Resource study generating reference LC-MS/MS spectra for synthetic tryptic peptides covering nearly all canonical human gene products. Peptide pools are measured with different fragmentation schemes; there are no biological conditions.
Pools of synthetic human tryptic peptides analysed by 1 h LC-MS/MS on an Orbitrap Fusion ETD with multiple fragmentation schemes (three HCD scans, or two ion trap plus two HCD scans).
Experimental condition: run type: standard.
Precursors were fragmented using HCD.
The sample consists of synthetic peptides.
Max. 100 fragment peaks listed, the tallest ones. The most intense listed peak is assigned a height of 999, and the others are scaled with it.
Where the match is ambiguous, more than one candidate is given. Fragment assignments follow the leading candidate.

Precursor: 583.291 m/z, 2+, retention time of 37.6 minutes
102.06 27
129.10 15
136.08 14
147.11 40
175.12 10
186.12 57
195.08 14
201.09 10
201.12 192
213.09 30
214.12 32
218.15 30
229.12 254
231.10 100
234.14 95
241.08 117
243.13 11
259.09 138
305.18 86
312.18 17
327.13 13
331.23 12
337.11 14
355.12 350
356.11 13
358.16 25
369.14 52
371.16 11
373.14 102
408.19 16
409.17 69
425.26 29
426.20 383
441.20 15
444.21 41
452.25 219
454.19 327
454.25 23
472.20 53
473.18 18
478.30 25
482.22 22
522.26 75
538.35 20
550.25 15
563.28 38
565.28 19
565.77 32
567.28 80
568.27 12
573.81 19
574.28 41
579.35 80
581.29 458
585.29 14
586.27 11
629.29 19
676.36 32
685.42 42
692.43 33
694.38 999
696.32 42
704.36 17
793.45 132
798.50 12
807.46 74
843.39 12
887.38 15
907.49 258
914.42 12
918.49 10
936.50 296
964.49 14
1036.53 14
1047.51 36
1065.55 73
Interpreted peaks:
| m/z | ion |
|---|---|
| 147.11 | y1 |
| 234.14 | y2 |
| 305.18 | y3 |
| 452.25 | y4 |
| 581.29 | y5 |
| 694.38 | y6 |
| 793.45 | y7 |
| 907.49 | y8 |
| 454.25 | y8^2+ |
| 1036.53 | y9 |
| 259.09 | b2 |
| 373.14 | b3 |
| 472.20 | b4 |
| 585.29 | b5 |
| 129.10 | y1-18 |
| 563.28 | y5-18 |
| 676.36 | y6-18 |
| 241.08 | b2-18 |
| 355.12 | b3-18 |
| 356.11 | b3-17 |
| 454.19 | b4-18 |
| 567.28 | b5-18 |
| 568.27 | b5-17 |
| 696.32 | b6-18 |
| 843.39 | b7-18 |
| 914.42 | b8-18 |
| 102.06 | a1 |
| 231.10 | a2 |
| 444.21 | a4 |
| 574.28 | p-18^2+ |
| 186.12 | int(NV-28) |
| 214.12 | int(NV) |
| 243.13 | int(LE) |
Match: EENVLEFASK (confidence 99%)
Modified residues: none; Formula: C51H80N12O19; Theoretical neutral mass: 1164.5663 Da; Measured neutral mass: 1164.567 Da; Order not shown by the fragments: none